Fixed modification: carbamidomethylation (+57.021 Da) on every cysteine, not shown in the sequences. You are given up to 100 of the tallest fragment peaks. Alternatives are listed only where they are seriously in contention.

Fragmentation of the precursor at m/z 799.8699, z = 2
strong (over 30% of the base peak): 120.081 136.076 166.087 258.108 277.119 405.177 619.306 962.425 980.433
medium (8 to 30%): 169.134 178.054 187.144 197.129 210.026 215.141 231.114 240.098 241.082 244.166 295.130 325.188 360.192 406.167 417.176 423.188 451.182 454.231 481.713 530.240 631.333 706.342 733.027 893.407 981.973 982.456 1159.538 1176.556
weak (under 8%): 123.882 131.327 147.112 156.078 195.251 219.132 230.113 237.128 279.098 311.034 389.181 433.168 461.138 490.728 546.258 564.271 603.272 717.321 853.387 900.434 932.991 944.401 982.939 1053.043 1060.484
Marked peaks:
y1 +F: 166.09
y2 +E: 295.13
y3 +Q: 423.19
y5 +PV: 619.31
y6 +S: 706.34
b2 +IT: 215.14
b5 +YGE: 564.27
b9: 893.41
b10 +S: 980.43
b12 +PV: 1176.56
y2-H2O: 277.12
y3-H2O: 405.18
y3-NH3: 406.17
b2-H2O: 197.13
b3-H2O: 360.19
b5-H2O: 546.26
b10-H2O: 962.43
b12-NH3: 1159.54
a2: 187.14
QE-CO internal: 230.11
QE-H2O internal: 240.10
QE internal: 258.11
PVQ internal: 325.19
TYGE internal: 451.18
PVQE internal: 454.23
Imm-F: 120.08
Imm-Y: 136.08
Match: ITYGETGGNSPVQEF - very high
Molecular formula: C70H103N17O26
Calculated mass: 1597.7260 Da
Precursor mass error: -0.5 ppm
Bond coverage: 7 of 14
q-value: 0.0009
Source protein: Fibronectin (FN1, P02751)
Protein positions: 1571-1585
Taxon: Homo sapiens
Termini: one end was not made by the enzyme

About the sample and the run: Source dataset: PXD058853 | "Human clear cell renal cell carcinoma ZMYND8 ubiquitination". Species: Homo sapiens. Experimental condition: strain: HEK293T; material: cell lysate immunoprecipitate; genotype: overexpression of tagged ZMYND8, ubiquitin and SPOP. Digestion of the proteins employed trypsin. The measurements were made on LTQ Orbitrap Elite. Multiply charged fragments may be listed at their singly charged m/z, since the data were charge-deconvoluted.